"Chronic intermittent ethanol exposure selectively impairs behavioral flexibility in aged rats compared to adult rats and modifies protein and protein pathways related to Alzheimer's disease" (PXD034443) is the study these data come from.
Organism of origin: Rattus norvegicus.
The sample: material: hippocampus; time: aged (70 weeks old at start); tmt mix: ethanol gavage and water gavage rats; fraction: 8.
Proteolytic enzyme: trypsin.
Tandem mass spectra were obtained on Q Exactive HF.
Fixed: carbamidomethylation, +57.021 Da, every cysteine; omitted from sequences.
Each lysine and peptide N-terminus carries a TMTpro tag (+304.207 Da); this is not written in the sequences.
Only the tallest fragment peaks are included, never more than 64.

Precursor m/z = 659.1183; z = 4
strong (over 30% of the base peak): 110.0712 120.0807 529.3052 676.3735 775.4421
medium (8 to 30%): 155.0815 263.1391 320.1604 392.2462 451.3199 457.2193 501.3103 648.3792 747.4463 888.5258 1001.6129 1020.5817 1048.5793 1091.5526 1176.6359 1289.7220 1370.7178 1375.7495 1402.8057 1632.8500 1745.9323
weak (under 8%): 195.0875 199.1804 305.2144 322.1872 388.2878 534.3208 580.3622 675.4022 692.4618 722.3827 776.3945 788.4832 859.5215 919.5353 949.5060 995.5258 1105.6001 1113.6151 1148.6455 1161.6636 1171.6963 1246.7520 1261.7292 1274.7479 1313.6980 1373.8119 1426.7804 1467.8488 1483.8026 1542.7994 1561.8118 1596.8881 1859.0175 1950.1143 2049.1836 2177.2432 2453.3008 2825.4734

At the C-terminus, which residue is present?
It is phenylalanine (F).

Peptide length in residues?
The peptide has 21 residues.

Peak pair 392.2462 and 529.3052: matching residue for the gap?
Here the gap is 137.0590, a match for histidine (H) with its residue mass of 137.0589.

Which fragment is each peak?
b2: 529.3052
Imm-F: 120.0807
b3: 676.3735
Imm-H: 110.0712
b4: 775.4421
b6^2: 501.3103
b5: 888.5258
y2: 263.1391
a4: 747.4463
y15: 1632.8500
a3: 648.3792
y4: 457.2193
b1: 392.2462
int GP: 155.0815
y3: 320.1604
y16: 1745.9323
y12: 1375.7495
b6: 1001.6129
y14: 1561.8118
int HG: 195.0875
whole tag: 305.2144
y17: 1859.0175
b15: 1950.1143
b16: 2049.1836
b17: 2177.2432
b18-H2O^2: 1148.6455

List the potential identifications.
SHFVLIAGEPLREPVVQHGPF, 99%

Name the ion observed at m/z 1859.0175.
The m/z 1859.0175 peak is y17, meaning the last 17 residues (LIAGEPLREPVVQHGPF), charge 1+.

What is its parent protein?
Pirin (Pir, Q5M827), residues 236 to 256.

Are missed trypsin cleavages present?
Missed cleavage count: 1; located after R12.